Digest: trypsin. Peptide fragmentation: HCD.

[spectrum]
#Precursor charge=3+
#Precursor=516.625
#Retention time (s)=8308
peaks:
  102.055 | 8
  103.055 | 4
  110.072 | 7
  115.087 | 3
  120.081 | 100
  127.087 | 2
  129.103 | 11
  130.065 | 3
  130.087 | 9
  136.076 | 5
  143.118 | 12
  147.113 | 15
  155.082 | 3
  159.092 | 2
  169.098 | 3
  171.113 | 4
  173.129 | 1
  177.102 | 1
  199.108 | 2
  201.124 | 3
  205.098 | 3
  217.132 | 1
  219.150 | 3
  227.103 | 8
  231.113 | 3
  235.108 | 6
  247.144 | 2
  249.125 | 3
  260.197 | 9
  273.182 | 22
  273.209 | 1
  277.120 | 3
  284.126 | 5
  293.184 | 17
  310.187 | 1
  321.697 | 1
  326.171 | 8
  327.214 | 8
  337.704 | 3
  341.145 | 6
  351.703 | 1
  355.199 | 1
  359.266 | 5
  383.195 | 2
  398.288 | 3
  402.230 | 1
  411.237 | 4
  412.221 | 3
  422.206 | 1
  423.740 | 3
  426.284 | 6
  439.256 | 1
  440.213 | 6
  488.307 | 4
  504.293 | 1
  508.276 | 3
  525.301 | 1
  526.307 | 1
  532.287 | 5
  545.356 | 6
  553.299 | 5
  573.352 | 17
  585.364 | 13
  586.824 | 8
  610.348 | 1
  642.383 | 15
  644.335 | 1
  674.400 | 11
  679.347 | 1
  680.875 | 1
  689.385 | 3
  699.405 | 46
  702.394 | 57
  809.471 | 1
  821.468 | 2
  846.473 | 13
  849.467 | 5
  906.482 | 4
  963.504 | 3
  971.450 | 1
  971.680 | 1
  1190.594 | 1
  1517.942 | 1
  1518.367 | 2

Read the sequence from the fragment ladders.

Taking the precursor at m/z 516.625 with its charge of 3+, we get a neutral mass of 1546.853 Da.

Beginning at water plus a proton (19.018), read the y ions from the C-terminus:
y1 147.113: +128.095 = K
y2 260.197: +113.084 = L/I
y3 359.266: +99.069 = V
y4 488.307: +129.041 = E
y5 585.364: +97.057 = P
y6 642.383: +57.019 = G
y7 699.405: +57.022 = G
y8 846.473: +147.068 = F
How far from the last y ion to MH+? 701.39 = a stretch of undetermined residues

From a start of one proton (1.007), the b ions read from the N-terminal end:
b2 171.113: +170.106 = maybe A + V, or G + L/I; order not shown
b3 327.214: +156.101 = R
b4 426.284: +99.070 = V
b5 573.352: +147.068 = F
b6 702.394: +129.042 = E
b7 849.467: +147.073 = F
b8 906.482: +57.015 = G
b9 963.504: +57.022 = G

Partial sequence: {170.106}RVFEFGGPEVLK. L stands for leucine or isoleucine, which have the same mass.

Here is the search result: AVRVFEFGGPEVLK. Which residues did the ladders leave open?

170.106: AV, 170.106 by calculation
The peptide's calculated mass is 1546.851 Da.

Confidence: 0.99
Peak identities:
immonium E 102.055
immonium F 120.081
internal GP-CO 127.087
y1-H2O 129.103
y1-NH3 130.087
a2 143.118
y1 147.113
internal GP 155.082
b2 171.113
internal FG-CO 177.102
internal PE-CO 199.108
internal FG 205.098
internal VF-CO 219.150
internal PE 227.103
internal VF 247.144
internal FE-CO 249.125
y2 260.197
internal FE 277.120
internal GPE 284.126
y5^2+ 293.184
b3-NH3 310.187
y6^2+ 321.697
internal PEV 326.171
b3 327.214
internal GGPE 341.145
b6^2+ 351.703
y3 359.266
internal GPEV 383.195
a4 398.288
y8^2+ 423.740
b4 426.284
internal PEVL 439.256
y4 488.307
internal RVFE 532.287
a5 545.356
b5 573.352
y5 585.364
y6 642.383
a6 674.400
y12^2+ 689.385
y7 699.405
b6 702.394
a7 821.468
y8 846.473
b7 849.467
b8 906.482
b9 963.504